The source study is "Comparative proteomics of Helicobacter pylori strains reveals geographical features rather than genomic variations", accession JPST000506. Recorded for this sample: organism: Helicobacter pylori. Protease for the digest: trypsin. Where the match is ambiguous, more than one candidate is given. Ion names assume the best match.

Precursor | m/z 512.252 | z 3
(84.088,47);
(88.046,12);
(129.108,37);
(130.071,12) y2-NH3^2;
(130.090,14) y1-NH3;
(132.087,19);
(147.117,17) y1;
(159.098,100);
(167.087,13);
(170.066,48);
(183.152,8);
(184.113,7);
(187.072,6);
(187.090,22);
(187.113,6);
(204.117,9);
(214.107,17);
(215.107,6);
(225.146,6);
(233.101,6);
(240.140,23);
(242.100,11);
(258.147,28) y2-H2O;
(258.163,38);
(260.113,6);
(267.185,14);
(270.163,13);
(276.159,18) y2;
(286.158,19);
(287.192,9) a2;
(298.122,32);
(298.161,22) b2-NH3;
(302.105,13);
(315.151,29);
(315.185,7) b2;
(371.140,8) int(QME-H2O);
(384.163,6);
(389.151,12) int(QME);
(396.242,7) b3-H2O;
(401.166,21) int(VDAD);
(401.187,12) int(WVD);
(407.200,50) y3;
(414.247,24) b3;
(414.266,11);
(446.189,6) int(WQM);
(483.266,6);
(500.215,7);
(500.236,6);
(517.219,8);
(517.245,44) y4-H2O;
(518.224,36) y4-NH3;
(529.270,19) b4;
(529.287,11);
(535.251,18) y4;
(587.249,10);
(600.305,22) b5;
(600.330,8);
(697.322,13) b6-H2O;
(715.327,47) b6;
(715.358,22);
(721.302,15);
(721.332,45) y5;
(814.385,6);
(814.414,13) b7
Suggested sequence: KWVDADVWQMEK
Conf.: 99%
PTMs: none
Elemental formula: C70H103N17O20S
Explained intensity: 43%
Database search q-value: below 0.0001
Measured neutral mass: 1533.734 Da
Residues whose order the peaks leave open: K1-W2